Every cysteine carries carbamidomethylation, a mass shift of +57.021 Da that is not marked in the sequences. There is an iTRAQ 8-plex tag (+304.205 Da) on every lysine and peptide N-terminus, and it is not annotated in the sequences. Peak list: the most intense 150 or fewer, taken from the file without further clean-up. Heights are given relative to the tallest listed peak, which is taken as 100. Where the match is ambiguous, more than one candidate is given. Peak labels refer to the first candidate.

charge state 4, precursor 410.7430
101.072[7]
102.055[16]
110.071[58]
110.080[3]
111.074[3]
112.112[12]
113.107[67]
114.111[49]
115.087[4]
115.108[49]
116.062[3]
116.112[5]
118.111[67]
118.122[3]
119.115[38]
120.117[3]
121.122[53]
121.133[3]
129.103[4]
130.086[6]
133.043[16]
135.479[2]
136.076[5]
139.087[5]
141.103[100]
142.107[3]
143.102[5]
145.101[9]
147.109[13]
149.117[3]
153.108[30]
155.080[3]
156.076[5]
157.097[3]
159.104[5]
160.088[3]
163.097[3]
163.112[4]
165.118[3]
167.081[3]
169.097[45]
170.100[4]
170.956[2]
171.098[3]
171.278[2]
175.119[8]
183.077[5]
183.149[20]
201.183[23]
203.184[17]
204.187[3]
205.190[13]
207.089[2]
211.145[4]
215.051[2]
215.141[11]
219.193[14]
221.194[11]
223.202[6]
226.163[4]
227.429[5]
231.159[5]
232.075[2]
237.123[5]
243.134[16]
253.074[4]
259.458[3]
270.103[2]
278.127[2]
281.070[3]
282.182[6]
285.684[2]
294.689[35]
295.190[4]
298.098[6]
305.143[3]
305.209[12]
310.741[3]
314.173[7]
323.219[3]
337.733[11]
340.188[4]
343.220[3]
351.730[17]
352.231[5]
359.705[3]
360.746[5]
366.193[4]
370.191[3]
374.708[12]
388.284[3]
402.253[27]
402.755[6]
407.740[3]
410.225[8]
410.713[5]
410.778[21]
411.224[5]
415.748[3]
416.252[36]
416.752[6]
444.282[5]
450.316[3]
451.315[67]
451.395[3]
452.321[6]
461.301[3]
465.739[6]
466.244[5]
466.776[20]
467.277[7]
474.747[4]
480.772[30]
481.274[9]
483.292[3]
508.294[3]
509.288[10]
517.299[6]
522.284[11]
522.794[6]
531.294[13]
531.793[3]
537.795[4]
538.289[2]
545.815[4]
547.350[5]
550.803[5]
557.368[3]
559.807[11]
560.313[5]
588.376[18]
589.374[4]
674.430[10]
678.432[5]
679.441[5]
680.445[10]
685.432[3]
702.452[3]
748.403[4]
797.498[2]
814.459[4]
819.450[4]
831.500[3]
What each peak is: y1 +K at 451.315 | y1²⁺ at 226.163 | b1²⁺ +R at 231.159 | b3 +LQ at 702.452 | b3²⁺ at 351.730 | b4 +E at 831.500 | b4²⁺ at 416.252 | b5²⁺ +E at 480.772 | b6²⁺ +T at 531.294 | b7²⁺ +G at 559.807 | b2-NH3 at 557.368 | b3-NH3 at 685.432 | b3-NH3²⁺ at 343.220 | b4-NH3 at 814.459 | b4-NH3²⁺ at 407.740 | b6-H2O²⁺ at 522.284 | b7-H2O²⁺ at 550.803 | imm(Q) at 101.072 | imm(E) at 102.055 | tag ion at 305.209 | reporter at 113.107 | reporter at 114.111 | reporter at 115.108 | reporter at 116.112 | reporter at 118.111 | reporter at 118.122 | reporter at 119.115 | reporter at 120.117 | reporter at 121.122 | b3²⁺ iso1 at 352.231 | b4²⁺ iso1 at 416.752 | y1 iso1 at 452.321 | b5²⁺ iso1 at 481.274 | b6²⁺ iso1 at 531.793 | b7²⁺ iso1 at 560.313
Candidate peptides:
1. RLQEETGAK, probability 0.99
Precursor mass error: -5.2 ppm
Matched intensity: 41%
Cleavages seen: 7 of 8
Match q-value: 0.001
Order not fixed by the main ion series: L2-Q3

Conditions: The analysed material came from Capra hircus. Sample details: strain: Anhui white goat; material: ovary; itraq mix: prepubertal and pubertal ovaries. The digestion used trypsin. Mass spectrometer used: Q Exactive HF.